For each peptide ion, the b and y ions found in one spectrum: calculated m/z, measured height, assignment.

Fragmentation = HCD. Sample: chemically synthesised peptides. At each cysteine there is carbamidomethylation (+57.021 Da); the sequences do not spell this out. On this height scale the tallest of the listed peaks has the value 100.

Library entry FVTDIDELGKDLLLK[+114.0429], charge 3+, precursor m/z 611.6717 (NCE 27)
247.144 49 b2
261.156 88 y1
348.192 5 b3
374.240 49 y2
463.219 4 b4
487.324 10 y3
507.321 1 y8^2+
571.843 2 y9^2+
576.303 2 b5
600.408 3 y4
617.304 5 b11^2+
629.356 6 y10^2+
673.846 3 b12^2+
685.898 10 y11^2+
691.330 1 b6
715.435 2 y5
743.412 8 y12^2+
793.935 100 y13^2+
820.372 2 b7
843.470 13 y14^2+
900.551 24 y7
933.456 2 b8
1013.635 9 y8
1142.678 3 y9
1233.600 3 b11
1257.705 8 y10
1346.684 4 b12
1459.768 3 b13

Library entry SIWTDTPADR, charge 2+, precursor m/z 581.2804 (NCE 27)
175.119 11 y1
201.123 35 b2
290.146 3 y2
361.183 2 y3
387.203 14 b3
458.236 46 y4
481.222 64 y8^2+
488.250 8 b4
559.283 49 y5
603.277 2 b5
674.310 81 y6
704.325 3 b6
775.358 100 y7
961.437 93 y8

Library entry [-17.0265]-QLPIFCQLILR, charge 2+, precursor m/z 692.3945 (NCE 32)
175.119 21 y1
225.123 1 b2
288.203 22 y2
322.176 32 b3
401.287 18 y3
401.734 3 y6^2+
435.260 19 b4
475.268 5 y7^2+
514.371 10 y4
580.336 38 y9^2+
582.329 7 b5
642.430 24 y5
802.460 63 y6
949.529 100 y7
983.502 5 b8
1062.613 16 y8
1159.666 3 y9

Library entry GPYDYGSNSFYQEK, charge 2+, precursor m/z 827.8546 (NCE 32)
147.113 9 y1
155.081 70 b2
276.155 15 y2
318.145 28 b3
404.214 22 y3
433.172 55 b4
567.277 43 y4
596.235 14 b5
653.257 2 b6
714.346 20 y5
740.289 3 b7
799.344 5 y13^2+
801.378 24 y6
915.421 18 y7
941.364 1 b9
1002.453 29 y8
1059.474 100 y9
1222.537 55 y10
1337.564 43 y11
1500.628 14 y12

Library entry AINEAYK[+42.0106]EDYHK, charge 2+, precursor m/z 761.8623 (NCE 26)
147.113 6 y1
185.128 22 b2
284.172 7 y2
299.171 21 b3
428.214 11 b4
447.235 7 y3
499.251 9 b5
612.780 9 y9^2+
669.802 100 y10^2+
691.305 33 y5
726.344 12 y11^2+
861.410 48 y6
1024.473 80 y7
1095.510 50 y8
1224.553 27 y9
1338.596 51 y10

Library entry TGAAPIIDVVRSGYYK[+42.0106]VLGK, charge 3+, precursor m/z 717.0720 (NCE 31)
147.113 7 y1
159.076 42 b2
204.134 19 y2
230.114 95 b3
301.151 17 b4
317.218 20 y3
398.203 1 b5
416.287 8 y4
586.392 4 y5
656.375 2 y11^2+
705.909 10 y12^2+
749.456 2 y6
763.422 17 y13^2+
819.964 36 y14^2+
876.506 14 y15^2+
925.033 100 y16^2+
937.535 2 b10
960.551 14 y17^2+
996.070 5 y18^2+
1024.581 5 y19^2+
1056.572 2 y9
1212.674 2 y10
1311.742 2 y11
1525.837 2 y13
1638.921 1 y14

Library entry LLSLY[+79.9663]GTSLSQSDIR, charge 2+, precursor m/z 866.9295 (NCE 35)
175.119 24 y1
227.175 33 b2
288.203 100 y2
314.207 24 b3
403.230 6 y3
490.262 15 y4
618.321 13 y5
705.353 60 y6
818.437 26 y7
905.469 54 y8
1006.516 20 y9
1063.538 85 y10
1306.568 42 y11
1419.652 3 y12
1506.684 16 y13